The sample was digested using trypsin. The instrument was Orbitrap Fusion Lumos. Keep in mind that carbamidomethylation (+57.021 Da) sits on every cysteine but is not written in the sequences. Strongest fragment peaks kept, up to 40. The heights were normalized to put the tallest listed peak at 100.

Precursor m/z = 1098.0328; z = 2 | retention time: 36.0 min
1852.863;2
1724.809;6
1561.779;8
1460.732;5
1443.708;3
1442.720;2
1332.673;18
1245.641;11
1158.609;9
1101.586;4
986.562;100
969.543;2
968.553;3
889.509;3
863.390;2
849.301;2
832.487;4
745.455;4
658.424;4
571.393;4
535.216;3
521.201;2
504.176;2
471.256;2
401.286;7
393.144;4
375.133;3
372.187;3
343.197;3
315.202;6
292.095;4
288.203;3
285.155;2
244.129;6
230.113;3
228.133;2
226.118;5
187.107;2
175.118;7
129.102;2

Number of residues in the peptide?
22 residues.

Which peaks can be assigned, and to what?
{"175.118": "y1", "288.203": "y2", "401.286": "y3", "571.393": "y5", "658.424": "y6", "745.455": "y7", "832.487": "y8", "889.509": "y9", "986.562": "y10", "1101.586": "y11", "1158.609": "y12", "1245.641": "y13", "1332.673": "y14", "1460.732": "y15", "1561.779": "y16", "1724.809": "y17", "1852.863": "y18", "187.107": "b2", "244.129": "b3", "343.197": "b4", "471.256": "b5", "863.390": "b8", "968.553": "y10-H2O", "969.543": "y10-NH3", "1442.720": "y15-H2O", "1443.708": "y15-NH3", "226.118": "b3-H2O", "315.202": "a4", "228.133": "int(VQ)", "230.113": "int(TQ)", "285.155": "int(GVQ)", "292.095": "int(QM[+31.9898])", "372.187": "int(SGVQ)", "375.133": "int(QM[+31.9898]T-H2O)", "393.144": "int(QM[+31.9898]T)", "521.201": "int(QM[+31.9898]TQ)"}

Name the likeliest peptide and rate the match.
VSGVQM[+31.9898]TQSSGDPGSSSGILIR
Estimated probability: 0.90

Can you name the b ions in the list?
b2, b3, b4, b5 and b8.

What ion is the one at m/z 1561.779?
m/z 1561.779 represents y16, namely the last 16 residues (TQSSGDPGSSSGILIR), charge 1+.

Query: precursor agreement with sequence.
Error -1.2 ppm vs. calculated m/z 1098.0341.